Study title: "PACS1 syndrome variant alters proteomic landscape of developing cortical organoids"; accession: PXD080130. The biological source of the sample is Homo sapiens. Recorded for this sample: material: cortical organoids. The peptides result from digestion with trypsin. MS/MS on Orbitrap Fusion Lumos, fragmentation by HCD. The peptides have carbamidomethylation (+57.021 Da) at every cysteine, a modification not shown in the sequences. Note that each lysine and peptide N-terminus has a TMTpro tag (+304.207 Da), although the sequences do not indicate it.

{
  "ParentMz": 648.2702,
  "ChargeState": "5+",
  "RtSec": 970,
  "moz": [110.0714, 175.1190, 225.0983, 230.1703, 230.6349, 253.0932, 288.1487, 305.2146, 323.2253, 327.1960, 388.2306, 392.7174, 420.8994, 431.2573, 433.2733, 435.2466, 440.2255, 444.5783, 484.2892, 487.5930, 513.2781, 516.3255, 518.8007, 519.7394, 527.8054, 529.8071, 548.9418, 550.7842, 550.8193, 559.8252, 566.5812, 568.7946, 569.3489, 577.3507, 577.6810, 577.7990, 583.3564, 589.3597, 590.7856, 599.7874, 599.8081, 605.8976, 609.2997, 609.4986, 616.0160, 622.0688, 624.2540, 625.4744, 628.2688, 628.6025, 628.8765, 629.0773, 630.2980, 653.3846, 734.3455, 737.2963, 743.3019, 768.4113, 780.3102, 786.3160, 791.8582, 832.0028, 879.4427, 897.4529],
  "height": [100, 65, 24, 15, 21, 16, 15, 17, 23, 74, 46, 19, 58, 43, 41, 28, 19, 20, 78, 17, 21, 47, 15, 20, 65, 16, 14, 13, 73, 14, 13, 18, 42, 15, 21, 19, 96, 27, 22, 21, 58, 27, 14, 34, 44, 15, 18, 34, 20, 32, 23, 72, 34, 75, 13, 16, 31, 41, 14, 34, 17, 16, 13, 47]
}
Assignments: y(1) at 175.1190; y(3)²⁺ at 230.6349; y(4)²⁺ at 288.1487; b(1) at 433.2733; b(4)²⁺ at 392.7174; y(8)-H3PO4²⁺ at 519.7394; b(11)-NH3²⁺ at 791.8582; Imm-H at 110.0714; whole tag at 305.2146
Rank 1: QVDHENDDADREDEEHS[+79.9663]QEDRER (probable, 90%)
Mods: phosphorylation on S17
Formula: C117[13C]7H191N40[15N]2O58P
Calculated monoisotopic mass: 3236.3201 Da
Backbone bonds with an ion: 5 of 22
Source protein: DmX-like protein 2 (DMXL2, Q8TDJ6)
Organism: Homo sapiens
Observed mass: 3236.315 Da
Order not fixed by the main ion series: V2-H4, E5-E19, R21-E22